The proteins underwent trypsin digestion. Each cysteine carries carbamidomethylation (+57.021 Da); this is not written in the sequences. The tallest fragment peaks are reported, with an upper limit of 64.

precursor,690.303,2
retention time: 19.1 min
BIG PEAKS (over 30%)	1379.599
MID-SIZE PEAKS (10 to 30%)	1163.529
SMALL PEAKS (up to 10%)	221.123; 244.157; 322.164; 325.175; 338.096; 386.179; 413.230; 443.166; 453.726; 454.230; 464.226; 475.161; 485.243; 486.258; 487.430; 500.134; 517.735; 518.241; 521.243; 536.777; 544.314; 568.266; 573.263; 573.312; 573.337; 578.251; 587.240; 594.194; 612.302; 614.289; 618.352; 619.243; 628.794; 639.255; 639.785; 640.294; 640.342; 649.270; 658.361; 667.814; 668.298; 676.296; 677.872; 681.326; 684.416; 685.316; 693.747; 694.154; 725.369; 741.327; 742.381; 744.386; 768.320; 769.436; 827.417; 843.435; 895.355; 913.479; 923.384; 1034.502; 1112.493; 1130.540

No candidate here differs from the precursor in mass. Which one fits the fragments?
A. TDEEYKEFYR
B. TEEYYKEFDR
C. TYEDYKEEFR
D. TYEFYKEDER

Answer: A
Matches among the b and y ions: 8 for A, 1 for B, 1 for C and 1 for D.

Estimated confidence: 99%
Explained peaks: 475.16 = b4 | 485.24 = y3 | 573.26 = y8-18^2+ | 614.29 = y4 | 639.79 = y9^2+ | 725.37 = y5-17 | 742.38 = y5 | 895.36 = b7 | 1034.50 = y7 | 1163.53 = y8 | 1379.60 = precursor